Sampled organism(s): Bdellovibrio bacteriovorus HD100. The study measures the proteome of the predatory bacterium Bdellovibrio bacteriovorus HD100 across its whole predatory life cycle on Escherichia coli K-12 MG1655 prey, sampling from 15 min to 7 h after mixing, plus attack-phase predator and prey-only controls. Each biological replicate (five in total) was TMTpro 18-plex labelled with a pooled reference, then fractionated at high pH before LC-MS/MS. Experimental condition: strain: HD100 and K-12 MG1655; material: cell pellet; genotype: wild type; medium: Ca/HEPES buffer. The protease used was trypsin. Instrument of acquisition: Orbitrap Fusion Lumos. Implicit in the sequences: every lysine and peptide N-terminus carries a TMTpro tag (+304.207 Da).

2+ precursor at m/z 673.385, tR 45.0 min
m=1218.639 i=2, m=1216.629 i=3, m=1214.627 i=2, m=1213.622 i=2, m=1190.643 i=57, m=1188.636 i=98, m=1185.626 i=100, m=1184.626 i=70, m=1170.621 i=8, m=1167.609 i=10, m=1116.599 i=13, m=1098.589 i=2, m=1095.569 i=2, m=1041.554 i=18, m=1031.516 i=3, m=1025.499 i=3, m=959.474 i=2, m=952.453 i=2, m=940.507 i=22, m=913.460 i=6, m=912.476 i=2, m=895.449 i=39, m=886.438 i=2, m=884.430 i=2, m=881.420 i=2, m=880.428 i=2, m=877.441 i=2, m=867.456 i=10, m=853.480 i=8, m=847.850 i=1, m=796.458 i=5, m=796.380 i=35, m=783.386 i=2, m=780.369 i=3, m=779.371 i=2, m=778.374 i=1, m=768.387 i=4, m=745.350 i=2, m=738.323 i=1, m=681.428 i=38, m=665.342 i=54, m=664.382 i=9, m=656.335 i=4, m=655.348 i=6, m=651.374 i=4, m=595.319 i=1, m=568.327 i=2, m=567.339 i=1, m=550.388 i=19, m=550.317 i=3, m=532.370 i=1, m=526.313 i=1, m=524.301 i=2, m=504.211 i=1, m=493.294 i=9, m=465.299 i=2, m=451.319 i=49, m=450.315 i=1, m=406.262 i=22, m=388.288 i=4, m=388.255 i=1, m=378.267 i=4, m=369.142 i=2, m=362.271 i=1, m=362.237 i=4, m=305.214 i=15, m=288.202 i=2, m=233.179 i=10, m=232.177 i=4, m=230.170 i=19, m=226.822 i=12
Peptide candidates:
- TSGDMVK (99%)
Chemical formula: C45[13C]14H102N10[15N]4O18S
Calculated mass: 1344.7568 Da
Matched intensity: 41%
Cleavages seen: 6 of 6
Neutral mass: 1344.755 Da
Order taken from the database: none
Assignments: 305.214 tag ion | 378.267 a1 | 406.262 b1 | 451.319 y1 | 465.299 a2 | 493.294 b2 | 550.317 b3 | 550.388 y2 | 664.382 prec-H2O²⁺ | 665.342 b4 | 681.428 y3 | 768.387 a5 | 778.374 b5-H2O | 796.380 b5 | 796.458 y4 | 853.480 y5 | 867.456 a6 | 877.441 b6-H2O | 895.449 b6 | 940.507 y6